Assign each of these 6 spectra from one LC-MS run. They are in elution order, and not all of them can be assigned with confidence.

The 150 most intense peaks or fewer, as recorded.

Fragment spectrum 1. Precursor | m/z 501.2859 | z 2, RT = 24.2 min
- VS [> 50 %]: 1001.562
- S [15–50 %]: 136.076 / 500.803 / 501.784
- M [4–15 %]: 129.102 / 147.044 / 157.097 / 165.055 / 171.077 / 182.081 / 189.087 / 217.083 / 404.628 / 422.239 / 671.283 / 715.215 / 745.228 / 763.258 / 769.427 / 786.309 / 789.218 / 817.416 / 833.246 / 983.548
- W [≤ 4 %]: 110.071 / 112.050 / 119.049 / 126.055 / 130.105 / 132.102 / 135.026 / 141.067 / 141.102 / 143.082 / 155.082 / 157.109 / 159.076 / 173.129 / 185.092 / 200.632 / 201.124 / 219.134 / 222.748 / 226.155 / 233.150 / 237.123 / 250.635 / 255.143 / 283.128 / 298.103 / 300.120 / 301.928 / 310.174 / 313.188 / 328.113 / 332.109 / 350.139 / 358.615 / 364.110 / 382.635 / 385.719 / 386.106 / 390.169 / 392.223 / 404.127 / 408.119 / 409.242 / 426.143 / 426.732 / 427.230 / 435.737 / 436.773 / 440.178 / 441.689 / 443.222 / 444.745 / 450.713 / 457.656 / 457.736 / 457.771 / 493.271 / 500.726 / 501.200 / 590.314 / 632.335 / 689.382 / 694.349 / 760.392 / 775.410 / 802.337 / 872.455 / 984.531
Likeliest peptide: SPKVNKDTL
P(correct): 0.85
Formula: C43H76N12O15
Protein's organism: Homo sapiens
Ions assigned:
mz,ion
1001.562,precursor
769.427,b7
157.097,a2
435.737,b8^2
185.092,b2
233.150,y2
409.242,y7^2
427.230,b8-17^2
689.382,y6
132.102,y1
457.771,y8^2
590.314,y5
426.732,b8-18^2
313.188,b3
255.143,b5-17^2

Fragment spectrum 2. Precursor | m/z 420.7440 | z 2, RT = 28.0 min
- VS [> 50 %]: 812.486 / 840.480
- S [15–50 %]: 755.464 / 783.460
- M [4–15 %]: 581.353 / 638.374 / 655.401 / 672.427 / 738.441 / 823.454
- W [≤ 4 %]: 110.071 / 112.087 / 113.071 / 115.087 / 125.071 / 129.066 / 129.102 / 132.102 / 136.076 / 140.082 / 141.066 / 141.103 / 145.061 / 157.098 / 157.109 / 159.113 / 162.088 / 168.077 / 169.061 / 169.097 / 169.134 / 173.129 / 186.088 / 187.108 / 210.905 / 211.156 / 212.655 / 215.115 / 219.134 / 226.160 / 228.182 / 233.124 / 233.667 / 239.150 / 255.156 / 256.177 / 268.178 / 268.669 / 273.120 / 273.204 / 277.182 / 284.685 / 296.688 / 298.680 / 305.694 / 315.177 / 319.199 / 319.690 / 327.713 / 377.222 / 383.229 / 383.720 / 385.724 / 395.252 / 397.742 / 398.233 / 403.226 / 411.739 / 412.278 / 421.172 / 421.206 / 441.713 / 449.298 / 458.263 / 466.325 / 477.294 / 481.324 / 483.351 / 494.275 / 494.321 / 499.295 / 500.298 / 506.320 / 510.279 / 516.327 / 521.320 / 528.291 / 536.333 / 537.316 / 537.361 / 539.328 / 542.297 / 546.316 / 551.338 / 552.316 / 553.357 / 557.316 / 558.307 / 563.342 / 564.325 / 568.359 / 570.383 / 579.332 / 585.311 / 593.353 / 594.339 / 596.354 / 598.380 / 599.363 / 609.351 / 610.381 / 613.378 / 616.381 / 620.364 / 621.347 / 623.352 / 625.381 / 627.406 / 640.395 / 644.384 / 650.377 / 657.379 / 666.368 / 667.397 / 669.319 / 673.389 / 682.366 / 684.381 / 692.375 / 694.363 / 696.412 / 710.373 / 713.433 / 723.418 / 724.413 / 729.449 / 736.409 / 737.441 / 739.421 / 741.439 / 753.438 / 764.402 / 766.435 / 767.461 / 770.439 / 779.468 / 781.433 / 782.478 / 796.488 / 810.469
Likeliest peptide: GAGRLRGPG
P(correct): 0.25
Ions assigned:
mz,ion
840.480,precursor
783.460,y8
655.401,y6
638.374,y6-17
383.720,y8-17^2
186.088,b3
411.739,precursor-18^2
129.066,b2
319.690,y6-17^2
383.229,b8^2
219.134,b5-18^2
766.435,y8-17
593.353,b6-18
594.339,b6-17
168.077,b3-18
112.087,imm. R-17
499.295,y5
650.377,b7-18
500.298,y5 isotope

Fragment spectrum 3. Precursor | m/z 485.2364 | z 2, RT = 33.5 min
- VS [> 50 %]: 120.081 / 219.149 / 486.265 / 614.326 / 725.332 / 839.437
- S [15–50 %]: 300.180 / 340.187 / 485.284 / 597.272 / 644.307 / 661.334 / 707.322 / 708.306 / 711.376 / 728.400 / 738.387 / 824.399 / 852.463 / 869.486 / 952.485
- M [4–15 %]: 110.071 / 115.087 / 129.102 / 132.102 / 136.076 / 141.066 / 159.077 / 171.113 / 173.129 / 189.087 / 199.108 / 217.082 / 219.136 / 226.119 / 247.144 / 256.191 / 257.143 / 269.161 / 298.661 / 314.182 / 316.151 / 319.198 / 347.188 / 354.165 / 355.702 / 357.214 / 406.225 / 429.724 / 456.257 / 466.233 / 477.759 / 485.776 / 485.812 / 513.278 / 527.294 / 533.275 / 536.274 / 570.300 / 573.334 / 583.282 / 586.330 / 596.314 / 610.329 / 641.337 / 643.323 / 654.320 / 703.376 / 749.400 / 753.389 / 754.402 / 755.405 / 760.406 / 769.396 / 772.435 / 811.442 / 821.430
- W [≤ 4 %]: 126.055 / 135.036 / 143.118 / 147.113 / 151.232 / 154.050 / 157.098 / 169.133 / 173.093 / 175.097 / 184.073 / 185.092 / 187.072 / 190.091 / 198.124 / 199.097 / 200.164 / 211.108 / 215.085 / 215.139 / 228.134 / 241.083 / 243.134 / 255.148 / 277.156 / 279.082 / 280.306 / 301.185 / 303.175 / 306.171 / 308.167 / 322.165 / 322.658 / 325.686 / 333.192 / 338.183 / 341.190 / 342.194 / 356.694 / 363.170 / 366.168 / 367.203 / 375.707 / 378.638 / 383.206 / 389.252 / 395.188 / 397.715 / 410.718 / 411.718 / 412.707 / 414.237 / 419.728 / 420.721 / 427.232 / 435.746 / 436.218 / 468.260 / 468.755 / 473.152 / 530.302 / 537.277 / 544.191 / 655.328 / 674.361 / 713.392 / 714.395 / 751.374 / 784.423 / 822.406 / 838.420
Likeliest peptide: SEVAAENHL
P(correct): 0.85
Formula: C40H64N12O16
Protein's organism: Homo sapiens
Ions assigned:
mz,ion
217.082,b2
654.320,y6
189.087,a2
132.102,y1
583.282,y5
753.389,y7
269.161,y2
316.151,b3
110.071,imm. H
655.328,y6 isotope
383.206,y3
190.091,a2 isotope

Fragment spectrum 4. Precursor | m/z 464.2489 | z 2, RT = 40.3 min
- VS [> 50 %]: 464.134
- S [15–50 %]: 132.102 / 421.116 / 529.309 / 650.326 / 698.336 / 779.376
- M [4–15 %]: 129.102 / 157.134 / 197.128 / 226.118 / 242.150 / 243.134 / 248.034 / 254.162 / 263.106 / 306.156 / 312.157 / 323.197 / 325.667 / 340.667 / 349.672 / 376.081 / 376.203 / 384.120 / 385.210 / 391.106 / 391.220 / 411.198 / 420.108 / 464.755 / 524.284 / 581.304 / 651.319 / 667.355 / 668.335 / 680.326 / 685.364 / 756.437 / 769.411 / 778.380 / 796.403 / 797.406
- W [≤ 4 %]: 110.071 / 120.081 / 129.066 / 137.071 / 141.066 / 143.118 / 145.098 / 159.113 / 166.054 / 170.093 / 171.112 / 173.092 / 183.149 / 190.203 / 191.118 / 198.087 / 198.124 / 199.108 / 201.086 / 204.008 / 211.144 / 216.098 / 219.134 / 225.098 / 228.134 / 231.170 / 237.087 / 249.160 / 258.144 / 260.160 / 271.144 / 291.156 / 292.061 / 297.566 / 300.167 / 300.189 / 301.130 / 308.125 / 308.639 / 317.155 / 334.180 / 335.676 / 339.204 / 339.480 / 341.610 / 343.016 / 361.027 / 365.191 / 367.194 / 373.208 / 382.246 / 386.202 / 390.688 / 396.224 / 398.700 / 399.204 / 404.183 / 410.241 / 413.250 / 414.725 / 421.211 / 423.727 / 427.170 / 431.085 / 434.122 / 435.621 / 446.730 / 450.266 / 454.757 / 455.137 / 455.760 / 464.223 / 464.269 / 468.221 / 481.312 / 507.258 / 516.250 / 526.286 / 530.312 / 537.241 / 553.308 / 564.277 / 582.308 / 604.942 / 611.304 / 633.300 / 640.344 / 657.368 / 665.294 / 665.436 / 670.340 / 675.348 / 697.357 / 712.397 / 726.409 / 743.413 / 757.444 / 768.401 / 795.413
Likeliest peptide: LPQGQGSQL
P(correct): 0.95
Formula: C39H66N12O14
Protein's organism: Homo sapiens
Ions assigned:
mz,ion
650.326,b7-18
779.376,b8-17
132.102,y1
796.403,b8
243.134,y2-17
797.406,b8 isotope
668.335,b7
778.380,b8-18
524.284,b5
581.304,b6
242.150,y2-18
411.198,internal PQGQ
640.344,a7
468.221,internal PQGQG
768.401,a8
564.277,b6-17
339.204,b3
553.308,a6
507.258,b5-17
183.149,a2
396.224,b4
211.144,b2
386.202,y4-18
260.160,y2
582.308,b6 isotope

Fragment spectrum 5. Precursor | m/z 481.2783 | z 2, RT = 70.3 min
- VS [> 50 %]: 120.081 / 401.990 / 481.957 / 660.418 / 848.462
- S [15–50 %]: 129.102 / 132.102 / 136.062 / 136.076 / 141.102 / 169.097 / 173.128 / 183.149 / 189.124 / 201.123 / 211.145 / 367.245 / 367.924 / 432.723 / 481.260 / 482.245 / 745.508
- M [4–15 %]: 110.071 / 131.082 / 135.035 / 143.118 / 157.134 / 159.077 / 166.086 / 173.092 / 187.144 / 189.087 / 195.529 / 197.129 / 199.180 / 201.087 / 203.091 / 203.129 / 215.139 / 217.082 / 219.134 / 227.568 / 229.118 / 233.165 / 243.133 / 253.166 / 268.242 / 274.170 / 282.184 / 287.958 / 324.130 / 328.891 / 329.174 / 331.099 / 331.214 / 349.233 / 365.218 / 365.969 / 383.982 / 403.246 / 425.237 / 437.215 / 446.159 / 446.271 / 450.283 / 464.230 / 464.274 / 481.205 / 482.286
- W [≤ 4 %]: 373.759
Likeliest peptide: no confident match

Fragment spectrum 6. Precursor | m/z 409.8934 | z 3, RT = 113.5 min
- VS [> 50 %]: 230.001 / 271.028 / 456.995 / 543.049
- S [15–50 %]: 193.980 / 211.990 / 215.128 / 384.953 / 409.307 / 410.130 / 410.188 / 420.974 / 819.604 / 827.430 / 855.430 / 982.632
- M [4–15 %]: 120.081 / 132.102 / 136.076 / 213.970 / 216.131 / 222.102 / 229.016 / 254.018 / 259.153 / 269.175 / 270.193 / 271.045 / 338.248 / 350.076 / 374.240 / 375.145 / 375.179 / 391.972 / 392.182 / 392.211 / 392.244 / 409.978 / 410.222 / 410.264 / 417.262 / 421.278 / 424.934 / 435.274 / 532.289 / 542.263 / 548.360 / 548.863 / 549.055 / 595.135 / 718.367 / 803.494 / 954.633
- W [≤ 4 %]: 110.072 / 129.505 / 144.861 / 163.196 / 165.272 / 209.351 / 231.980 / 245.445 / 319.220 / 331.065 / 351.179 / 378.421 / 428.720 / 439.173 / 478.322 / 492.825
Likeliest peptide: RLFDWHIQL
P(correct): 0.90
Formula: C59H86N16O13
Protein's organism: Homo sapiens
Ions assigned:
mz,ion
827.430,a6
855.430,b6
532.289,b4
120.081,imm. F
132.102,y1
718.367,b5
270.193,b2
417.262,b3
110.072,imm. H
351.179,b5-17^2

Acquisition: The sample was obtained from Homo sapiens. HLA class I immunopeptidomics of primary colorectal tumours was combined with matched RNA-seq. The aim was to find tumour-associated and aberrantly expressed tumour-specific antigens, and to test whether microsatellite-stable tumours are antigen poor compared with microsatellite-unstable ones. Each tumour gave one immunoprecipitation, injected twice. Conditions of this sample: material: primary tumor tissue (colon); clinical group: colorectal adenocarcinoma; extract: HLA class I peptides (W6/32 immunoprecipitation). Measurement was carried out with no protease digestion. MS instrument: Orbitrap Ascend.